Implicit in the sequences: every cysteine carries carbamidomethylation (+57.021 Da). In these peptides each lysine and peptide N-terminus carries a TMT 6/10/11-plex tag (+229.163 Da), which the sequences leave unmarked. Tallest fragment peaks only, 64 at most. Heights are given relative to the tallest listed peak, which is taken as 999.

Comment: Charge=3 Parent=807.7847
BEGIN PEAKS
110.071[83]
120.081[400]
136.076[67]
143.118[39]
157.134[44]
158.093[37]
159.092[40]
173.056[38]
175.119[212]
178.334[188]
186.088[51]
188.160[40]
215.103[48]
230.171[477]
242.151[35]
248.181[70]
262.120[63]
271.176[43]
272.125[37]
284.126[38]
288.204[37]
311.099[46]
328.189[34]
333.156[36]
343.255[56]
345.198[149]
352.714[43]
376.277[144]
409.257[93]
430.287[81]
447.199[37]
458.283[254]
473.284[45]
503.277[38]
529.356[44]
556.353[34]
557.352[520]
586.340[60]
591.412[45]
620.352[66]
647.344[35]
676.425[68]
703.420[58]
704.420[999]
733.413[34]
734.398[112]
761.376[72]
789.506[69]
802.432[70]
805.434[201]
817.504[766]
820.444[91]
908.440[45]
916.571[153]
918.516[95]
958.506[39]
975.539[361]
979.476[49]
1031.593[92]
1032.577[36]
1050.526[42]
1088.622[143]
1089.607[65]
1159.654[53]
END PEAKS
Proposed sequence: DIVFLVDGSSALGLANFNAIR
Conf.: near certain, 99%
Chemical formula: C107[13C]4H178N27[15N]O32 | Calculated monoisotopic mass: 2420.3266 Da | Explained intensity: 77% | Cleavages seen: 17 of 20 | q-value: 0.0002 | Precursor neutral mass: 2420.332 Da | Stretches of unproven order: A11-L12, N18-A19
Fragment ions: 120.081 = F immonium; 158.093 = y_1-NH3; 173.056 = internal DG; 175.119 = y_1; 186.088 = internal AN; 215.103 = internal VD; 230.171 = tag ion; 242.151 = internal ALG; 262.120 = internal NF; 271.176 = y_2-NH3; 272.125 = internal VDG; 288.204 = y_2; 328.189 = internal LVD; 333.156 = internal ANF; 345.198 = b_1; 430.287 = a_2; 447.199 = internal ANFN; 458.283 = b_2; 473.284 = y_4; 529.356 = a_3; 557.352 = b_3; 620.352 = y_5; 676.425 = a_4; 704.420 = b_4; 734.398 = y_6; 789.506 = a_5; 805.434 = y_7; 817.504 = b_5; 916.571 = b_6; 918.516 = y_8; 958.506 = y_9-NH3; 975.539 = y_9; 1031.593 = b_7; 1088.622 = b_8; 1159.654 = y_11

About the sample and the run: Material from Homo sapiens was analysed. Experimental condition: material: lower extremity artery. Protease: trypsin. MS2 spectra: HCD, acquired on TripleTOF 5600.